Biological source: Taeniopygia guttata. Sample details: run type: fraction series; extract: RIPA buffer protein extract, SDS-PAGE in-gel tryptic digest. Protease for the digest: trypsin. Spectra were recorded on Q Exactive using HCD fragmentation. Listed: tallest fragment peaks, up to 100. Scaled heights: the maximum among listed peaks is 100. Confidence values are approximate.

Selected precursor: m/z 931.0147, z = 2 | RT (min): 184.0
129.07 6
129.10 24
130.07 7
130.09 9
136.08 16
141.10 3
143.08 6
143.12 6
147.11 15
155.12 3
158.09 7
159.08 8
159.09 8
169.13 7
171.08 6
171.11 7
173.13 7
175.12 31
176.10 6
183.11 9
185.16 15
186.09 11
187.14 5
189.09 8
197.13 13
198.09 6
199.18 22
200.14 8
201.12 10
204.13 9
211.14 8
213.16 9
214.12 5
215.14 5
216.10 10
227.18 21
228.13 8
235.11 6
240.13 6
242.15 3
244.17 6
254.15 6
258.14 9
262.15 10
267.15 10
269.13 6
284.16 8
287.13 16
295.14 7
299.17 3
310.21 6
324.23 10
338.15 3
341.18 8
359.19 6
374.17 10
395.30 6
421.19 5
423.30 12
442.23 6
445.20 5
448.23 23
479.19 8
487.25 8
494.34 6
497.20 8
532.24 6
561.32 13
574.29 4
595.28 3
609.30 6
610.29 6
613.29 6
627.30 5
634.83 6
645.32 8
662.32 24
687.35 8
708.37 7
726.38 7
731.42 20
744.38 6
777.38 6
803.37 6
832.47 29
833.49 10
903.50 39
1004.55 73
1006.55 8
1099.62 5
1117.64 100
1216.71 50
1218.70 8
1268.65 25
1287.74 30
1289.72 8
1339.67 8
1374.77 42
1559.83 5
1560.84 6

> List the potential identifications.
LSTGQSAVLTATGLIWSR
ID confidence: very strong
Alternative assignments: -

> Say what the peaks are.
internal-AV-CO = 143.12; y1-NH3+ = 158.09; internal-TG = 159.08; imm(W) = 159.09; internal-ST-H2O = 171.08; internal-AV = 171.11; a2+ = 173.13; y1+ = 175.12; b2-H2O+ = 183.11; internal-VL-CO = 185.16; internal-GQ = 186.09; internal-LT-CO = 187.14; internal-ST = 189.09; internal-LT-H2O = 197.13; internal-QS-H2O = 198.09; internal-LI-CO = 199.18; b2+ = 201.12; internal-VL = 213.16; internal-LT = 215.14; internal-QS = 216.10; internal-LI = 227.18; internal-SAV-H2O = 240.13; internal-SAV = 258.14; y2+ = 262.15; internal-TGQ-H2O = 269.13; b3-H2O+ = 284.16; internal-TGQ = 287.13; b4-H2O+ = 341.18; b4+ = 359.19; internal-STGQ = 374.17; y3+ = 448.23; b5+ = 487.25; y4+ = 561.32; b6+ = 574.29; b7-H2O+ = 627.30; b7+ = 645.32; b8-H2O+ = 726.38; y6+ = 731.42; b8+ = 744.38; y7+ = 832.47; y8+ = 903.50; y9+ = 1004.55; y10-H2O+ = 1099.62; y10+ = 1117.64; y11+ = 1216.71; y12+ = 1287.74; y13+ = 1374.77; y15+ = 1559.83; y15+ isotope = 1560.84

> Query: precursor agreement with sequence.
The theoretical m/z is 931.0125, which gives an error of +2.3 ppm.

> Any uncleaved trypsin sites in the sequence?
Missed cleavages: none.